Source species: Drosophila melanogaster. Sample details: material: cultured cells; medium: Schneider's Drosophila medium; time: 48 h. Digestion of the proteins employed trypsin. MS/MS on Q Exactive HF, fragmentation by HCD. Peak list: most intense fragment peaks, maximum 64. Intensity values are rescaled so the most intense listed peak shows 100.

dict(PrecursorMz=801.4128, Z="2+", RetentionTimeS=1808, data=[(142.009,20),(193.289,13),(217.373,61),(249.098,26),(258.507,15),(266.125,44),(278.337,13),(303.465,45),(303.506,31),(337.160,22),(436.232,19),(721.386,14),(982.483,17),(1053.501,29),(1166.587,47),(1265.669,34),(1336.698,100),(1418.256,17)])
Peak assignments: 249.098: b2-NH3 | 266.125: b2 | 337.160: b3 | 436.232: b4 | 982.483: y8 | 1053.501: y9 | 1166.587: y10 | 1265.669: y11 | 1336.698: y12
Likeliest peptide: HQAVLAEINNHEAR (good)
PTMs: none | Molecular formula: C67H108N24O22 | Monoisotopic mass: 1600.8070 Da | Precursor mass error: +2.5 ppm | Matched intensity: 60% | Source protein: Spectrin alpha chain (alpha-Spec, P13395) | Order not fixed by the main ion series: H1-Q2, E7-R14